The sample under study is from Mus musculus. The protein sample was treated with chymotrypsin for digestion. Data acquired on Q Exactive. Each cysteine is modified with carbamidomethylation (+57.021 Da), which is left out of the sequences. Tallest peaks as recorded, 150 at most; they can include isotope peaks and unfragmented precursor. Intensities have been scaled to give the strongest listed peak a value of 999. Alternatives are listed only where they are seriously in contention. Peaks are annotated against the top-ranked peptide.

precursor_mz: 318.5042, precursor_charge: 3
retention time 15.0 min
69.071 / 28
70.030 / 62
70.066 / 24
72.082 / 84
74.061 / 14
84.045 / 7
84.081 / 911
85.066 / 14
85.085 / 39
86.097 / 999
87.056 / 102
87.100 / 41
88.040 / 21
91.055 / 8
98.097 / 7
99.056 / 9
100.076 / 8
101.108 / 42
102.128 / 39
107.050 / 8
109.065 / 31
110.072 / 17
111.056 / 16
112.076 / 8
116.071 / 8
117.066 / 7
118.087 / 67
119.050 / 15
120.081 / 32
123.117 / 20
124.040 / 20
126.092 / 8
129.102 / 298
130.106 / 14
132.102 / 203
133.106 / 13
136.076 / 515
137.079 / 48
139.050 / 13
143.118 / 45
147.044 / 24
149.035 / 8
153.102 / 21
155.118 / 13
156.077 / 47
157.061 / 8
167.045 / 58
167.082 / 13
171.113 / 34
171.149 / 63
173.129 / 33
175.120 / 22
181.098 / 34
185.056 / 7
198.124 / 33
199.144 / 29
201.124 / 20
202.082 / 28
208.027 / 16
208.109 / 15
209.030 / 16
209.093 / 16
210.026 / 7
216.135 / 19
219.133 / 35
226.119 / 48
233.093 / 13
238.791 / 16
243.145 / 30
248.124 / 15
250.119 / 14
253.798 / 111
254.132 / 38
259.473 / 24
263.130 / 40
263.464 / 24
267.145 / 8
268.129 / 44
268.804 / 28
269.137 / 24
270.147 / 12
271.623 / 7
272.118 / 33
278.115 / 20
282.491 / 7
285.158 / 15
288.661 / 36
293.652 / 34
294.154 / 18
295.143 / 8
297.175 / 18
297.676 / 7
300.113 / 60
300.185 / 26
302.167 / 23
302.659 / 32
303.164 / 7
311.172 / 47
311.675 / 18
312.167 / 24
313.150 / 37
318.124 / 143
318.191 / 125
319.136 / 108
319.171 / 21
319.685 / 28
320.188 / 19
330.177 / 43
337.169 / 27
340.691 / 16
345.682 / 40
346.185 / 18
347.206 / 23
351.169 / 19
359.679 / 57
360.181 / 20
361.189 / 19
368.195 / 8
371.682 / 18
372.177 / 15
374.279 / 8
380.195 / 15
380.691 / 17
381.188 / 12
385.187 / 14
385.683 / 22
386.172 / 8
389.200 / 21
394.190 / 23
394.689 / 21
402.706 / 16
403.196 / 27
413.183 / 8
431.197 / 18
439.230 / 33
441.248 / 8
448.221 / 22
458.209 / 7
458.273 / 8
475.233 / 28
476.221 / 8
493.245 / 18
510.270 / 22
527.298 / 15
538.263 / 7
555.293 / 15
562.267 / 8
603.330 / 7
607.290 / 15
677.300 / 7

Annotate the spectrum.
y1 = 132.102 | y2 = 219.133 | b2 = 243.145 | b3 = 330.177 | b4 = 458.273 | b5^2 = 311.172 | b6^2 = 368.195 | y2-18 = 201.124 | b2-17 = 226.119 | b3-18 = 312.167 | b3-17 = 313.150 | b4-17 = 441.248 | b5-18 = 603.330 | b5-18^2 = 302.167 | b5-17^2 = 302.659 | b6-17^2 = 359.679 | b7-18^2 = 402.706 | b7-17^2 = 403.196 | a1 = 101.108 | internal NSKY = 493.245 | imm. K-17 = 84.081 | imm. L/I = 86.097 | imm. N = 87.056 | imm. Y = 136.076 | imm. K-17+i = 85.085 | imm. L/I+i = 87.100 | y1+i = 133.106 | imm. Y+i = 137.079 | b5-17^2+i = 303.164 | b5^2+i = 311.675 | b6-17^2+i = 360.181

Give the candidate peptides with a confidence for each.
KNSKYNSL
Probability: 0.90